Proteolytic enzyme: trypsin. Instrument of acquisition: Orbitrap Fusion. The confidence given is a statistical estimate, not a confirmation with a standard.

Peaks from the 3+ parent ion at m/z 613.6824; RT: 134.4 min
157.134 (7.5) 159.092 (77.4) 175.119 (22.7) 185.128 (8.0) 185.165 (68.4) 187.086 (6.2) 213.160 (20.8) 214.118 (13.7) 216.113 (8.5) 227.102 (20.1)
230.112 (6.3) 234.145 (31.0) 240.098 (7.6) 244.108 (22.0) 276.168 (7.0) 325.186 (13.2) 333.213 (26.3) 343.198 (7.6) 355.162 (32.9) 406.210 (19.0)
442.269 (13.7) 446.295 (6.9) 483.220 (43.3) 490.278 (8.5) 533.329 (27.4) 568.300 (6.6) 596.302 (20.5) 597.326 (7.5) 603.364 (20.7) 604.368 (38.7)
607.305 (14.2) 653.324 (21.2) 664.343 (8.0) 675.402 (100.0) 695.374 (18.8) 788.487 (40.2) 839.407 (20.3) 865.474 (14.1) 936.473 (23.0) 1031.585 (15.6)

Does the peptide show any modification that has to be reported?
Modifications to report: none.

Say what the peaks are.
675.402 -> y7+, 159.092 -> imm. W, 185.165 -> a2+, 483.220 -> int PEQQ, 788.487 -> y8+, 604.368 -> y6+, 355.162 -> int PEQ, 234.145 -> y2+, 533.329 -> y5+, 333.213 -> y3+, 244.108 -> int GW, 653.324 -> int PEQQIG, 213.160 -> b2+, 596.302 -> int PEQQI, 227.102 -> int PE, 695.374 -> b6+, 1031.585 -> y10+, 865.474 -> b8+, 216.113 -> int GW-CO, 185.128 -> int IA, 343.198 -> int IAAS, 157.134 -> int IA-CO, 446.295 -> y4+, 230.112 -> int AAS

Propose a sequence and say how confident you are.
VLPEQQIGWIAASLVSK
P(correct): 99%

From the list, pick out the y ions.
y2, y3, y4, y5, y6, y7, y8 and y10.

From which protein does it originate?
Bacterial SH3 domain family protein (SPO0725, Q5LVH6, Ruegeria pomeroyi), residues 192 to 208.